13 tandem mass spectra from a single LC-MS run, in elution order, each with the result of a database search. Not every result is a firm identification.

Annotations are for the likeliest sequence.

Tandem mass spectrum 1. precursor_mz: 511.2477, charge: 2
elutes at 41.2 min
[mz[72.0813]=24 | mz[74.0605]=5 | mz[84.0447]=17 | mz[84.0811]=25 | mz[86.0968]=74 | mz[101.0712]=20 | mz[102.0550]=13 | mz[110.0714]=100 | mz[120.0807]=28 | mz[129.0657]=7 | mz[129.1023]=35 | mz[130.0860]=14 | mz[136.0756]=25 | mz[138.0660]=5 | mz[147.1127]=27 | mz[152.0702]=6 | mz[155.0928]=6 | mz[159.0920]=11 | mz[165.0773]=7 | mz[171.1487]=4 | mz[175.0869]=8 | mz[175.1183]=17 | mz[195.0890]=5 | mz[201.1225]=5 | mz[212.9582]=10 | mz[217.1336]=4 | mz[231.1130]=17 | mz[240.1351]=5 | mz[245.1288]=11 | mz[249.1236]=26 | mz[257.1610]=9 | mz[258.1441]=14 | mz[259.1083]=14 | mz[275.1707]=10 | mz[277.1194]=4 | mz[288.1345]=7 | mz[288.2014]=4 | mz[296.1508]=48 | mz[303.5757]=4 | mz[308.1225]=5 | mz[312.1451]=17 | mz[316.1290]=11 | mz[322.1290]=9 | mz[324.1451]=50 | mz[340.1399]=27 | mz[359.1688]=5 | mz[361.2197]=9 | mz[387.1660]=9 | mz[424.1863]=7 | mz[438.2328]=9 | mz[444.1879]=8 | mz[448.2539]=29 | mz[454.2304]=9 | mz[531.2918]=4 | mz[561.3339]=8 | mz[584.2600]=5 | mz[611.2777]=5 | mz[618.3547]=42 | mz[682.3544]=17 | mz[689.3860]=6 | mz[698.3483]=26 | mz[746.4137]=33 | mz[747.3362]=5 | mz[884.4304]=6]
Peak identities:
110.07,immonium H
129.10,y1-H2O
120.08,immonium F
340.14,b2
147.11,y1
136.08,immonium Y
84.08,immonium K-NH3
101.07,immonium Q
84.04,immonium Q-NH3
312.15,a2
682.35,y5
130.09,y1-NH3
258.14,y2-NH3
159.09,immonium W
275.17,y2
257.16,y2-H2O
322.13,b2-H2O
438.23,y3
884.43,y6
584.26,b4
Best candidate: HW[Oxidation]PFYQK - likely; or HWP[Oxidation]FYQK - long shot

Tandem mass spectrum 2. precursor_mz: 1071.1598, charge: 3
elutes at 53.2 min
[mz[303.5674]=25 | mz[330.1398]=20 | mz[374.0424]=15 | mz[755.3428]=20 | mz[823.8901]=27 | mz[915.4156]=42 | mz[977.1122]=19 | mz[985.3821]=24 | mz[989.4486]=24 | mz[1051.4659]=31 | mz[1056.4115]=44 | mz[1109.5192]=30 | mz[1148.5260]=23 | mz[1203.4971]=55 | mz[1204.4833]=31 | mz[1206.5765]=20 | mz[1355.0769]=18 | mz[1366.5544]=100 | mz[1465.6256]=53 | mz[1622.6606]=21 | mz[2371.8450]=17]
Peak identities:
1366.55,y11
1203.50,y10
1465.63,y12
1056.41,y9
915.42,b11
1051.47,y19(2+)
1109.52,b13
823.89,b19(2+)
985.38,y8
1148.53,y21(2+)
1206.58,b14
330.14,b5
Best candidate: SGGGAVGGEKDPPPPGTQGVVYFADDDNTYSR at M+1 - very likely
Modified residues: none
Formula: C138H204N38O51
Share of listed intensity explained: 71%

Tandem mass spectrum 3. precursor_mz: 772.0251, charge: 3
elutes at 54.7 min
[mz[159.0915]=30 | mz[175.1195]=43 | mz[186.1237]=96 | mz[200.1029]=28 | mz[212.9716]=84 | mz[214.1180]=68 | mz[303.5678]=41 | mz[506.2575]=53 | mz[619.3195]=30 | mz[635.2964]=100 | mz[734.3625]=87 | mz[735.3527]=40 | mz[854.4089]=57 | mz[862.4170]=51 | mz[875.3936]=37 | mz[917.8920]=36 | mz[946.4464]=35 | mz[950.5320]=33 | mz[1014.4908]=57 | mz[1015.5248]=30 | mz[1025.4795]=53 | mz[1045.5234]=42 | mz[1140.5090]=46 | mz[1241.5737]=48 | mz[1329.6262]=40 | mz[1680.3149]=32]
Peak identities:
635.30,y5
734.36,y6
1025.48,y8
506.26,y4
862.42,y7
1241.57,y10
1140.51,y9
175.12,y1
159.09,immonium W
Best candidate: QITAQAWDGTTDYQVEETTR at M+1 - very likely
Modified residues: none
Formula: C98H149N27O38
Share of listed intensity explained: 39%

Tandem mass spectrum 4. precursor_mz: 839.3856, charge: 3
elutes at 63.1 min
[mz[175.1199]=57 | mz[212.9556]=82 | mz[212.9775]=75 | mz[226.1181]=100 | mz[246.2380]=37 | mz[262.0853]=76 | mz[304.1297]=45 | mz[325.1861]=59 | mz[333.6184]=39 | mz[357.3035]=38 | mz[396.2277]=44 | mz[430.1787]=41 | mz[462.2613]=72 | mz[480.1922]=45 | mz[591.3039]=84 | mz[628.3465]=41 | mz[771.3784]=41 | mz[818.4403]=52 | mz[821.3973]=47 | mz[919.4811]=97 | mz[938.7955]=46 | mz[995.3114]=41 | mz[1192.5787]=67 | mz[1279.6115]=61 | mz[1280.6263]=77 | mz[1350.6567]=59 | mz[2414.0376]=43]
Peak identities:
226.12,internal PQ
919.48,y8
591.30,y5
262.09,b2
462.26,y4
1192.58,y11
1279.61,y12
1350.66,y13
325.19,internal PQV
175.12,y1
818.44,y7
480.19,b4
304.13,internal AMT
Best candidate: SC[Propionamide]FAMTEPQVASSDATNIESSIR at M+1 - very likely
Modified residues: propionamide on C2
Formula: C103H167N29O40S2
Share of listed intensity explained: 56%

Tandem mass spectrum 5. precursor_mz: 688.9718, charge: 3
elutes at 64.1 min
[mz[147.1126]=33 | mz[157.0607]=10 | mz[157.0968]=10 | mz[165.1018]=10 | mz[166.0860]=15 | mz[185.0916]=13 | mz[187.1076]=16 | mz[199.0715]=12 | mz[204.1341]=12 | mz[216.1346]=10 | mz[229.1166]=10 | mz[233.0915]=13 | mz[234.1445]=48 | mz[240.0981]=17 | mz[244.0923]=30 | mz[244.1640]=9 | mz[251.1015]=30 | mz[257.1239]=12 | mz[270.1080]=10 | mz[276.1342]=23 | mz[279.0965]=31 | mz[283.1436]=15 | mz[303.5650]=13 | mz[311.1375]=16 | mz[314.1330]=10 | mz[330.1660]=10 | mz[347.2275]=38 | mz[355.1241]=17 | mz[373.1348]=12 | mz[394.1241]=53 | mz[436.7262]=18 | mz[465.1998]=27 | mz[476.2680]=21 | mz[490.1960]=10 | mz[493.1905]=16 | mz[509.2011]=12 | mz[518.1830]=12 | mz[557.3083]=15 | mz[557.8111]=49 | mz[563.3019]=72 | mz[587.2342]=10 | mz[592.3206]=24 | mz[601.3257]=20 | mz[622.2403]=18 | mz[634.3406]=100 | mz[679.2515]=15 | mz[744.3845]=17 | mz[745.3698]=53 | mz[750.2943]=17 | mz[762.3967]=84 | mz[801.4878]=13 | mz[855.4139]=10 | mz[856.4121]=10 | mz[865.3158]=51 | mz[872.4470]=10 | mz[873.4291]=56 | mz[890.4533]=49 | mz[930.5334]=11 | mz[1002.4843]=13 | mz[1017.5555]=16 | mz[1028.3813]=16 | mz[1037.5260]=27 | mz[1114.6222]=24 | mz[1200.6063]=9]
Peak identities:
634.34,y6
762.40,y7
563.30,y5
873.43,y8-NH3
394.12,b3
745.37,y7-NH3
865.32,b8
890.45,y8
234.14,y2
347.23,y3
147.11,y1
279.10,b2
251.10,a2
244.09,internal GAN[Deamidated]
1037.53,y9
465.20,a4
276.13,internal FQ
476.27,y4
622.24,b5
436.73,y8-H2O(2+)
750.29,b7
744.38,y7-H2O
1028.38,b9
311.14,internal YF
493.19,b4
283.14,internal YF-CO
679.25,b6
373.13,internal EGAN[Deamidated]
257.12,internal QQ
216.13,y2-H2O
229.12,internal VE
872.45,y8-H2O
330.17,internal SEL
Best candidate: YDDVEGAN[Deamidated]YFQQASELSK - very likely
Modified residues: deamidation on N8
Formula: C90H129N21O35
Error: -1.2 ppm
Share of listed intensity explained: 70%

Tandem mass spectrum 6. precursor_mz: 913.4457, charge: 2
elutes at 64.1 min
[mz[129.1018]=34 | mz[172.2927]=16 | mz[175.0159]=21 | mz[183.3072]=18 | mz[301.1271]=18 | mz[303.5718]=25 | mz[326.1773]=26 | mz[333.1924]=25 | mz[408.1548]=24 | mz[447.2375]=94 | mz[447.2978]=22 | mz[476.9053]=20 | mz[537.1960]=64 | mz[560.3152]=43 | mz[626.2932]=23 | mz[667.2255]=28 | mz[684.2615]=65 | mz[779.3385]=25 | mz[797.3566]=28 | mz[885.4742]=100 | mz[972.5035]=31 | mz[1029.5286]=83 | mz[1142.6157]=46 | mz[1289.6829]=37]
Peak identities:
885.47,y7
447.24,y3
1029.53,y9
684.26,b5
537.20,b4
1142.62,y10
560.32,y4
1289.68,y11
129.10,y1-H2O
972.50,y8
797.36,b6
779.34,b6-H2O
333.19,y2
408.15,b3
301.13,internal NW
Best candidate: KC[Trioxidation]QEFLGSPEVINWK - likely

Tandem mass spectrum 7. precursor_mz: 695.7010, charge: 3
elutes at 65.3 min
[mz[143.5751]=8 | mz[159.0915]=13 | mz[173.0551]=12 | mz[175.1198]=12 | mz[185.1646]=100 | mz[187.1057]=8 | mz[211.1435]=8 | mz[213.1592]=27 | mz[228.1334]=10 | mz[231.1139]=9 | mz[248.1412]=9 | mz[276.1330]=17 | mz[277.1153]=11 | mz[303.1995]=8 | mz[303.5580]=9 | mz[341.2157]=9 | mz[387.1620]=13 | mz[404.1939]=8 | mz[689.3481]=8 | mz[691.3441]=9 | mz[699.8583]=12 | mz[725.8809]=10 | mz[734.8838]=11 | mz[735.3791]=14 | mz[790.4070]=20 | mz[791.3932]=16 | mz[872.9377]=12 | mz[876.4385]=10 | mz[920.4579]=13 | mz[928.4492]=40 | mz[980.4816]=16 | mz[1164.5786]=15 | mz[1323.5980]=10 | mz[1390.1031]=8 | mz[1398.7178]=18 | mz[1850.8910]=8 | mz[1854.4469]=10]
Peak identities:
185.16,a2
928.45,y18-NH3(2+)
213.16,b2
790.41,y16-H2O(2+)
1398.72,y14
276.13,internal QF
980.48,y10
1164.58,y12
735.38,y15(2+)
173.06,y2-NH3
699.86,y14(2+)
872.94,y17(2+)
277.12,y3
228.13,internal VQ
248.14,internal QF-CO
691.34,y14-NH3(2+)
341.22,b3
689.35,y7
404.19,internal QFQ
Best candidate: LVQFQAPHLAGPHLGLESGN - very likely
Modified residues: none
Formula: C94H145N27O27
Error: +0.4 ppm
Share of listed intensity explained: 67%

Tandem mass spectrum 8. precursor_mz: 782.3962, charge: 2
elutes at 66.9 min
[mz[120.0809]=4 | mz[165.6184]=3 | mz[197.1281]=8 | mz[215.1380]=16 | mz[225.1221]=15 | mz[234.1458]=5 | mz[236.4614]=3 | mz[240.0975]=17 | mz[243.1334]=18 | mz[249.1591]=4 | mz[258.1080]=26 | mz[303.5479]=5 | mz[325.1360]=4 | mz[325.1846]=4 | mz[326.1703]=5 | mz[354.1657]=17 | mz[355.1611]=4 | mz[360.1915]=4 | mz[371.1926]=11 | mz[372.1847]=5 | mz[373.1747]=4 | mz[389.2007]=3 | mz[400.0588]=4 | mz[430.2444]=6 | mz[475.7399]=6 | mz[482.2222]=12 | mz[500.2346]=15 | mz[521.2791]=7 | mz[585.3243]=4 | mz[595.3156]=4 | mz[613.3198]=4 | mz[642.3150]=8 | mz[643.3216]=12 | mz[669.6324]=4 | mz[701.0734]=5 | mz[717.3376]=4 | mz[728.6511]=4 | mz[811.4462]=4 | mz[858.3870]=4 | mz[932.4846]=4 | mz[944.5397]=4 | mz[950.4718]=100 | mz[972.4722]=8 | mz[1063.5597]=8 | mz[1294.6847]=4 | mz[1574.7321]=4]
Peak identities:
950.47,y8
258.11,internal EQ
243.13,b2
240.10,internal EQ-H2O
354.17,b3-H2O
215.14,a2
500.23,b4
225.12,b2-H2O
482.22,b4-H2O
371.19,internal LEQ
1063.56,y9
521.28,y4
475.74,y8(2+)
234.15,y2
120.08,immonium F
717.34,internal PGFQC[Propionamide]L
613.32,b5
585.32,a5
595.32,b5-H2O
Best candidate: ELEQIPGFQC[Propionamide]LSK at M+1 - very likely
Modified residues: propionamide on C10
Formula: C69H111N17O22S
Share of listed intensity explained: 70%

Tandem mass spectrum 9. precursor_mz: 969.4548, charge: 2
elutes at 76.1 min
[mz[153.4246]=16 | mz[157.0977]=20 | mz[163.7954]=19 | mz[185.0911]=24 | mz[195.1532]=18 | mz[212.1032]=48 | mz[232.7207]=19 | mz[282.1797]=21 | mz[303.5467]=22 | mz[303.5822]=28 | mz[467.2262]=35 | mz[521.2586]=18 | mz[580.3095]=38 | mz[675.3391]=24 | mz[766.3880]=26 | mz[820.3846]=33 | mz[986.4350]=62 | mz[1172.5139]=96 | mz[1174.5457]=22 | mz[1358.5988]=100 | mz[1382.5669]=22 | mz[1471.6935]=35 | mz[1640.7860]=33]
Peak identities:
1358.60,y11
1172.51,y10
986.44,y9
212.10,internal PN
580.31,b6
1471.69,y12
467.23,b5
820.38,y14(2+)
766.39,b7
185.09,b2
675.34,y6
282.18,internal PAL
157.10,a2
Best candidate: SPNPALWWVN[Ammonia-loss]DQGDEVK - long shot

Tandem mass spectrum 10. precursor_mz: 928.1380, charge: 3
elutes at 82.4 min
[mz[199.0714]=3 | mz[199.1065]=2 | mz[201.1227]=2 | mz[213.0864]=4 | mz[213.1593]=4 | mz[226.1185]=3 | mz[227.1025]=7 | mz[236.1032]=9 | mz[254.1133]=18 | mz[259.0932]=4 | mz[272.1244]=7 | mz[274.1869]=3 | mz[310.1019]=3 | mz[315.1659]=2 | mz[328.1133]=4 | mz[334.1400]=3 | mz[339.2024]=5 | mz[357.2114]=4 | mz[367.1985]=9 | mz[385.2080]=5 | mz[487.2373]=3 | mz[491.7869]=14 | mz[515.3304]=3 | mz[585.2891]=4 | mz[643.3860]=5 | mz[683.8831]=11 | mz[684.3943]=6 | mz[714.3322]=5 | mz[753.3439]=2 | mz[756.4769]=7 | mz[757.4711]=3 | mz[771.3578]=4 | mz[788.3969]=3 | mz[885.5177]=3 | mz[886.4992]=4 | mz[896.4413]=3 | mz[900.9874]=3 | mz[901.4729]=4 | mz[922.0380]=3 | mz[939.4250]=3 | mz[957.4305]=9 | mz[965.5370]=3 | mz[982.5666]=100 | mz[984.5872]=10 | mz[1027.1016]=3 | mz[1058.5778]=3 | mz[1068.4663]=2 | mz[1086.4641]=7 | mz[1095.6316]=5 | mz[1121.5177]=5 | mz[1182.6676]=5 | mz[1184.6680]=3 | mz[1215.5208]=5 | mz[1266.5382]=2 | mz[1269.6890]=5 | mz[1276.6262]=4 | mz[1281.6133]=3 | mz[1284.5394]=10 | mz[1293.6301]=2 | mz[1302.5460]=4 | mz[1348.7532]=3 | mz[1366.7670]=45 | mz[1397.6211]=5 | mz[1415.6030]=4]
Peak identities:
982.57,y8
1366.77,y12
254.11,internal PSS-H2O
491.79,y8(2+)
683.88,y12(2+)
1284.54,b11-H2O
957.43,b8
272.12,internal PSS
227.10,internal PE
1086.46,b9
756.48,y6
1182.67,y10
1397.62,b12-H2O
385.21,internal SLPS
1095.63,y9
1215.52,b10
643.39,y5
714.33,b6
1276.63,y22-NH3(2+)
585.29,b5
213.16,b2
771.36,b7
259.09,internal EE
1302.55,b11
939.43,b8-H2O
885.52,y7
515.33,y4
965.54,y8-NH3
1348.75,y12-H2O
274.19,y2
201.12,internal SL
753.34,b7-H2O
199.11,internal PE-CO
1068.47,b9-H2O
Best candidate: VLEQDEGWEESLPSSLPELQQLVR at M+1 - near certain
Modified residues: none
Formula: C122H193N31O43
Share of listed intensity explained: 73%

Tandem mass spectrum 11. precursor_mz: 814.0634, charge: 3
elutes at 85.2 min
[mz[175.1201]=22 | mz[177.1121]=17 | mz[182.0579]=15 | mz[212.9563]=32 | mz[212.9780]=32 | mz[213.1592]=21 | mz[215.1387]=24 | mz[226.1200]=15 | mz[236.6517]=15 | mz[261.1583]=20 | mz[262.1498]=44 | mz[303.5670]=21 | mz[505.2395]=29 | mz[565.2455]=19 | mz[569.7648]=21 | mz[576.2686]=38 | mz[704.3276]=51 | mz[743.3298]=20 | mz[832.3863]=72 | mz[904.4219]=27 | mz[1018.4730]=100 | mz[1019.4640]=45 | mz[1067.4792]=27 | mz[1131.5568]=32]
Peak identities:
1018.47,y8
832.39,y7
704.33,b5
262.15,y2
576.27,y5
1131.56,y9
505.24,y4
904.42,b7
1067.48,b8
175.12,y1
213.16,internal VL
261.16,b2
Best candidate: FLQEWEAYAAVLWQQANESR at M+1 - near certain
Modified residues: none
Formula: C112H159N29O33
Share of listed intensity explained: 63%

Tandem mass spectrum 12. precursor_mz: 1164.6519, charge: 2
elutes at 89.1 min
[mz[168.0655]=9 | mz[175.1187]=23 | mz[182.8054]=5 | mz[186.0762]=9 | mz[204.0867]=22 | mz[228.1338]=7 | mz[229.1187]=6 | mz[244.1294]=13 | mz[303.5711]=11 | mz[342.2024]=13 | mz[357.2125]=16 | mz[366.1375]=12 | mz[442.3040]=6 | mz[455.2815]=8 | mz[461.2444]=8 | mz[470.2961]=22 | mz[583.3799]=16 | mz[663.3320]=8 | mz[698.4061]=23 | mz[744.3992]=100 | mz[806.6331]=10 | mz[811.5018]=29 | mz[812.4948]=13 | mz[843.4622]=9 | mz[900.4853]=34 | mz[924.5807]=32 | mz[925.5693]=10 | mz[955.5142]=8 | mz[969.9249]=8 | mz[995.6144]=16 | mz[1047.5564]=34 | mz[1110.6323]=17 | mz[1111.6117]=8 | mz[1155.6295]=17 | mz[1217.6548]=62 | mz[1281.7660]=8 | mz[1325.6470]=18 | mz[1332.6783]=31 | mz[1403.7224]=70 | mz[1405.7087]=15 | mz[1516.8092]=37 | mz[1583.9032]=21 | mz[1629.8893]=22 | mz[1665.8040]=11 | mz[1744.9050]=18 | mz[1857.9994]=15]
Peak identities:
744.40,y7
1403.72,y14
1217.65,y12
1516.81,y15
900.49,y9
1047.56,y10
924.58,b8
1332.68,y13
175.12,y1
698.41,b6
1629.89,y16
470.30,b4
1583.90,b15
1744.91,y17
1155.63,p-NH3(2+)
1110.63,b10
995.61,b9
357.21,b3
583.38,b5
1858.00,y18
342.20,internal DLL
244.13,b2
843.46,y8
455.28,internal DLLL
461.24,y4
442.30,a4
229.12,internal DL
Best candidate: KDLLLDLIADGLFGVPSVNTAR at M+1 - near certain
Modified residues: none
Formula: C105H175N27O32
Share of listed intensity explained: 76%

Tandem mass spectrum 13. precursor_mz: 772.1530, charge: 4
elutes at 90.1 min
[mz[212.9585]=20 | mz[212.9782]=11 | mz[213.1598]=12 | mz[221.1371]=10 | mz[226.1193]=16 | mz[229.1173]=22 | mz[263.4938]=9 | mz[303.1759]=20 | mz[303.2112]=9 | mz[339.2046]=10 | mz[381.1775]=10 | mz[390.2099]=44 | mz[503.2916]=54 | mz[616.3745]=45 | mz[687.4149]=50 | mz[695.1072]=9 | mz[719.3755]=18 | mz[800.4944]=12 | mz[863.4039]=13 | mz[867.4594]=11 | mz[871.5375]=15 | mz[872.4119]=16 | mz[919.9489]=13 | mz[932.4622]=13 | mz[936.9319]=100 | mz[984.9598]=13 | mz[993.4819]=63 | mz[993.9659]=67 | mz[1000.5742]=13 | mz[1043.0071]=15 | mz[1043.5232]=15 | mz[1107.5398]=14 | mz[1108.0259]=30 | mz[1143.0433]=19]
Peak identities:
936.93,b17(2+)
993.48,b18(2+)
503.29,y4
687.41,y6
616.37,y5
390.21,y3
229.12,internal VE
303.18,y2
1143.04,b21(2+)
872.41,b16(2+)
871.54,y8
1043.01,b19(2+)
863.40,b16-H2O(2+)
1000.57,y9
800.49,y7
213.16,internal LV
381.18,internal PGPE
Best candidate: FPGPEPEPVGVHELEEELVEALALLSQR at M+1 - very likely
Modified residues: none
Formula: C139H218N34O45
Share of listed intensity explained: 64%

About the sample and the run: Origin (species): Bos taurus. Kidney cortex and medulla powder was lysed, separated by SDS-PAGE, and each lane cut into 10 slices for in-gel trypsin digestion. Peptides were run on EASY-nLC 1200 C18 nanoLC with a Q Exactive HF Orbitrap; slice data merged per animal. The sample: strain: German Holstein; material: kidney cortex and medulla; medium: total mixed ration, 15% crude protein. The enzyme used for digestion was trypsin. The instrument in this experiment was Q Exactive HF.